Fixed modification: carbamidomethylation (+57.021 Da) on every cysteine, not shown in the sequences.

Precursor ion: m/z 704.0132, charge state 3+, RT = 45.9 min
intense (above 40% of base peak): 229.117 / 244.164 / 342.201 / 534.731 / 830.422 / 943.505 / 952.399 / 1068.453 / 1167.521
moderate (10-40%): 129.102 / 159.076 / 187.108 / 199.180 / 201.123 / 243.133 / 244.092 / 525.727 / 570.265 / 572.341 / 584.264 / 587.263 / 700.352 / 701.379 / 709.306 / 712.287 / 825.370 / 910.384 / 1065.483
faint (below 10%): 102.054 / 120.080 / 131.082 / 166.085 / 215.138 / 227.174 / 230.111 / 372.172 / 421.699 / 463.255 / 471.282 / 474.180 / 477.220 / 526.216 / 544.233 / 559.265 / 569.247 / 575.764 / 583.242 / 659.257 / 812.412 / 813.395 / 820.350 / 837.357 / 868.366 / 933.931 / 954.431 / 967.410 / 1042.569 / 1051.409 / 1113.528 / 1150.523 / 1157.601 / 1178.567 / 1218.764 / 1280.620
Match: TGAESHELQDVLEETNIPK (99%)
Mods: none
Calculated monoisotopic mass: 2109.0226 Da
Explained intensity: 67%
Bond coverage: 12 of 18
Protein match: Lon protease homolog, mitochondrial (LONP1, P36776)
Measured neutral mass: 2109.018 Da
Order not shown by the fragments: T1-G2, E4-H6, T15-I17, P18-K19
Matched peaks: 244.164 y2; 572.341 y5; 701.379 y6; 830.422 y7; 943.505 y8; 1042.569 y9; 1157.601 y10; 159.076 b2; 230.111 b3; 583.242 b6; 712.287 b7; 825.370 b8; 477.220 b9^2; 1068.453 b10; 534.731 b10^2; 1167.521 b11; 584.264 b11^2; 933.931 b17^2; 129.102 y1-H2O; 812.412 y7-H2O; 813.395 y7-NH3; 463.255 y8-H2O^2; 525.727 b10-H2O^2; 526.216 b10-NH3^2; 131.082 a2; 215.138 internal EL-CO; 243.133 internal EL; 244.092 internal QD; 342.201 internal VLE; 372.172 internal LEE; 474.180 internal EETN; 102.054 Imm-E

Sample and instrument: The material is from Homo sapiens. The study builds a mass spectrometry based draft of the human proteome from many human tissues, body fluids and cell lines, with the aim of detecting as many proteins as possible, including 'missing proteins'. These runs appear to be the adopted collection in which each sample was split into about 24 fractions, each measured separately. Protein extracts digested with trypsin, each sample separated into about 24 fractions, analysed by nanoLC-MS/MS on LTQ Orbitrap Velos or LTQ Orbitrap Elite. Ions fragmented via HCD.